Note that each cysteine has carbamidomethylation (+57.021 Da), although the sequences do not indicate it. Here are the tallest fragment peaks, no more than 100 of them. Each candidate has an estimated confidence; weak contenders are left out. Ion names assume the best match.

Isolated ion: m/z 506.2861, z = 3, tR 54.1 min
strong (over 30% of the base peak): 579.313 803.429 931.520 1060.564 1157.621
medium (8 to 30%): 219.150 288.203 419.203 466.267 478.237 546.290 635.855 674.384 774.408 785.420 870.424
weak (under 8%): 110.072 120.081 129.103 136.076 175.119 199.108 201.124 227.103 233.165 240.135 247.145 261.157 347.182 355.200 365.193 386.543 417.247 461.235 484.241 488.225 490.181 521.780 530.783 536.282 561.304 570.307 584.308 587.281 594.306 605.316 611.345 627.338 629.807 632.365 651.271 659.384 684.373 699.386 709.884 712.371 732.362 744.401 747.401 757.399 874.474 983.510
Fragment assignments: 175.12: y1 +R, 288.20: y2 +I, 417.25: y3 +E, 546.29: y4 +E, 674.38: y5 +K, 803.43: y6 +E, 931.52: y7 +K, 466.27: y7^2, 1060.56: y8 +E, 530.78: y8^2, 1157.62: y9 +P, 579.31: y9^2, 386.54: y9^3, 635.86: y10^2 +L, 247.15: b2 +VF, 785.42: y6-H2O, 521.78: y8-H2O^2, 570.31: y9-H2O^2, 627.34: y10-NH3^2, 219.15: a2, 199.11: int PE-CO, 227.10: int PE, 355.20: int PEK, 484.24: int PEKE, 120.08: immonium F
Call: VFLPEKEKEEIR [99%]
Modifications: none
Monoisotopic mass: 1515.8297 Da
Precursor mass error: +4.5 ppm
Share of listed intensity explained: 77%
Backbone bonds with an ion: 10 of 11
Neutral mass: 1515.836 Da
Order not shown by the fragments: V1-F2

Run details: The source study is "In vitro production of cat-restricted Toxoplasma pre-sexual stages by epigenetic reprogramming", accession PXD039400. Species listed for the study: Homo sapiens and Toxoplasma gondii RH. Conditions of this sample: strain: RH AP2XII-1 mAID / AP2XI-2 mAID; material: infected human foreskin fibroblast cells; genotype: AP2XII-1 and AP2XI-2 conditional double knockdown (auxin-inducible degron); treatment: indole-3-acetic acid (AP2 depletion); time: 48 h; medium: DMEM with 10% fetal bovine serum. Protease: trypsin. The measurements were made on Q Exactive HF.